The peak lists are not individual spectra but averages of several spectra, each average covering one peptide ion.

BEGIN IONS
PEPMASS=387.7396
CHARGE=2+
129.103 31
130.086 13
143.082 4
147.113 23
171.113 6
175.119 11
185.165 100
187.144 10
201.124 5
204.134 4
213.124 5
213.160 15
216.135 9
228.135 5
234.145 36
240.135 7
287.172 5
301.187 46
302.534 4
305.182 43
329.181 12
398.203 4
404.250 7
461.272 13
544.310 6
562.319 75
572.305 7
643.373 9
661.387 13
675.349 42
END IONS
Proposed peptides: {"LVTGVASK": 0.99}
Modified residues: none
Molecular formula: C34H63N9O11
Share of listed intensity explained: 75%
Bonds covered: 7 of 7
Order not shown by the fragments: none
Ion assignments: y1 at 147.113, y2 at 234.145, y3 at 305.182, y4 at 404.250, y5 at 461.272, y6 at 562.319, y7 at 661.387, b2 at 213.160, y1-H2O at 129.103, y1-NH3 at 130.086, y2-H2O at 216.135, y3-H2O at 287.172, y6-H2O at 544.310, y7-H2O at 643.373, a2 at 185.165, internal VA at 171.113, internal VT at 201.124, internal GVA at 228.135, internal TGVA at 329.181

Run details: The sample was prepared from Escherichia coli. Fragmented by HCD.